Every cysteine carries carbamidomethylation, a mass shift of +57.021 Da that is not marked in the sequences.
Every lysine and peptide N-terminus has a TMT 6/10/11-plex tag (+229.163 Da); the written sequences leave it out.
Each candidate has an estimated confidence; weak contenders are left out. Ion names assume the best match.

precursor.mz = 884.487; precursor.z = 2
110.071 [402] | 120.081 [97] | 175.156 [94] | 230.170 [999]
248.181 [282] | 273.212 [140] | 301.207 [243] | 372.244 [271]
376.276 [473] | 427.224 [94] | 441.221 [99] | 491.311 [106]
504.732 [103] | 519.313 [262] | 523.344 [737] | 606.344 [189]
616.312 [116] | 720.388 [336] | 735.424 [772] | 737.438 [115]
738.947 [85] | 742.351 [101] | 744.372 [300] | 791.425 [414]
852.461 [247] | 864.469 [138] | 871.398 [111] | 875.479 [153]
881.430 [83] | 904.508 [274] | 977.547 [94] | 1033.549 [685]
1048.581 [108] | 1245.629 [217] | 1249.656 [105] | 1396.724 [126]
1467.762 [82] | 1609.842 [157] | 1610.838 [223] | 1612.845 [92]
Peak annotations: 230.17 intact tag; 735.42 y(4); 523.34 y(2); 1033.55 b(8); 376.28 y(1); 791.43 b(6); 720.39 b(5); 904.51 b(7); 372.24 b(2); 519.31 b(3); 301.21 b(1); 1245.63 b(10); 606.34 b(4); 875.48 parent-H2O^2; 273.21 a(1); 864.47 y(5); 1396.72 y(10); 1048.58 y(7); 1249.66 y(9); 120.08 imm. F; 977.55 y(6); 1467.76 y(11)
What it could be:
* AAFSNALEPDFK 99%
Molecular formula: C76[13C]8H128N16[15N]2O23
Theoretical neutral mass: 1766.9609 Da
Share of listed intensity explained: 71%
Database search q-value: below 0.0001
Neutral mass: 1766.959 Da
Residues whose order the peaks leave open: P9-D10

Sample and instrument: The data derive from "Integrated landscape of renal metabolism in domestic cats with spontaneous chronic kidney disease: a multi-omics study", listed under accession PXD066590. The specimen is from Felis catus. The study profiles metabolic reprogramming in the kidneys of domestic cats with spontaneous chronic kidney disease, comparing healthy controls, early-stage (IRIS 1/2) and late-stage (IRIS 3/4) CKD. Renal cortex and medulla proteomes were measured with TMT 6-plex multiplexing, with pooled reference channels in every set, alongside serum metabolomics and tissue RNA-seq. The sample: material: kidney medulla. Digestion protease: trypsin. The instrument in this experiment was Orbitrap Fusion Lumos.